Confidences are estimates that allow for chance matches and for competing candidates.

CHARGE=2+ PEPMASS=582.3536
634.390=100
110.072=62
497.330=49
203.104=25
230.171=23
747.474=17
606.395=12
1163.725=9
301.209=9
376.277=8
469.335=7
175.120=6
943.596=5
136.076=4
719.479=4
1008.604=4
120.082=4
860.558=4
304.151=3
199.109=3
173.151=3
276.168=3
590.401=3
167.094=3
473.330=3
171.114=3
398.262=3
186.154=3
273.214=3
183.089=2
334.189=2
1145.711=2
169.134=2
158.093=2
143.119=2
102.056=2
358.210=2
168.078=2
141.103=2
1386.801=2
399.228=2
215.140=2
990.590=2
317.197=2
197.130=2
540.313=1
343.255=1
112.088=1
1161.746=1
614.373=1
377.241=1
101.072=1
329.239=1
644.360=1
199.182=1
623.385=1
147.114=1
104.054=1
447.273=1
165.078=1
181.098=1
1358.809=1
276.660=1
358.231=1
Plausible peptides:
1) (+229.16)-APVHILTPS [almost certain]
Bond coverage: 7 of 8
From protein: Malic enzyme (NAD-binding) (maeA, Q0K6Z3)
Species: Cupriavidus necator
Precursor neutral mass: 1162.693 Da
Stretches of unproven order: P8-S9
Labelled peaks: Imm-H = 110.072, PV-CO internal = 169.134, TP-CO internal = 171.114, TP-H2O internal = 181.098, PV internal = 197.130, TP internal = 199.109, y2 = 203.104, LT internal = 215.140, cleaved tag = 230.171, a1 = 273.214, b1 = 301.209, y3 = 304.151, PVH internal = 334.189, b2 = 398.262, y4-H2O = 399.228, PVHI internal = 447.273, a3 = 469.335, b3 = 497.330, a4 = 606.395, b4 = 634.390, a5 = 719.479, b5 = 747.474, b6 = 860.558, b7-H2O = 943.596

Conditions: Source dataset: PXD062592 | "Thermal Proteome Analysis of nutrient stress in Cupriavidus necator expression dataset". Species of origin: Cupriavidus necator H16. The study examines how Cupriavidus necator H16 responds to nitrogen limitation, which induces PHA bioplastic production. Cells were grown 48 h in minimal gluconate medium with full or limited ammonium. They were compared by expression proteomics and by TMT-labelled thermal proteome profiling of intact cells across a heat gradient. Experimental condition: strain: H16; material: cells. Proteolytic enzyme: trypsin. Spectra from Q Exactive. Fragment peaks have been charge-reduced to 1+ wherever their charge could be determined.